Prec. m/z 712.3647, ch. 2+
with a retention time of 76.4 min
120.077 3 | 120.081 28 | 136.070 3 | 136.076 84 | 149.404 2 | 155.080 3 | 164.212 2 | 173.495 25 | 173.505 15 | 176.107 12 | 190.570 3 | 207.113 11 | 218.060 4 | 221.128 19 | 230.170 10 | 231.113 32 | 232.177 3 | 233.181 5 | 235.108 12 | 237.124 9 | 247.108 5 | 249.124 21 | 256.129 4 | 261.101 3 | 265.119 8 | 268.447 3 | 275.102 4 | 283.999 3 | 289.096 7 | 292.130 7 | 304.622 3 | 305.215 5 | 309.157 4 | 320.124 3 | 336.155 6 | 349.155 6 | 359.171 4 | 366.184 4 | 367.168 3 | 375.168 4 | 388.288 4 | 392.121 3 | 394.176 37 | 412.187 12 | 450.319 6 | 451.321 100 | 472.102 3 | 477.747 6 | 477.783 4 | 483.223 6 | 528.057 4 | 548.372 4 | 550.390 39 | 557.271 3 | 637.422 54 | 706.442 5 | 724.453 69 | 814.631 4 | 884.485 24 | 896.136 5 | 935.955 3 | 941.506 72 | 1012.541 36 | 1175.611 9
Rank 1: FTYAGC(cam)SSVK(tmtpro)
Confidence in the match: 99%
Next best: none in contention
PTMs: carbamidomethylation on C6 and a TMTpro tag on K10; Calculated monoisotopic mass: 1422.7138 Da; Share of listed intensity explained: 80%; Residues the ladder does not order: F1-T2
Peak annotations:
451.321 → y1
136.076 → imm Y
941.506 → y6
724.453 → y4
637.422 → y3
550.390 → y2
394.176 → b3-H2O
1012.541 → y7
231.113 → b2-H2O
120.081 → imm F
884.485 → y5
249.124 → b2
221.128 → a2
235.108 → int(YA)
412.187 → b3
207.113 → int(YA-CO)
237.124 → int(TY-CO)
1175.611 → y8
265.119 → int(TY)
289.096 → int(AGC(cam))
292.130 → int(YAG)
483.223 → b4
336.155 → int(TYA)
305.215 → cleaved tag
247.108 → int(TY-H2O)
706.442 → y4-H2O
218.060 → int(GC(cam))
392.121 → int(GC(cam)SS)

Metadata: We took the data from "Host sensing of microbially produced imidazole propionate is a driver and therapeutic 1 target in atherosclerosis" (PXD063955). This sample is of Mus musculus origin. Digestion enzyme: trypsin. The mass spectrometer used was Orbitrap Fusion, with HCD as the fragmentation method.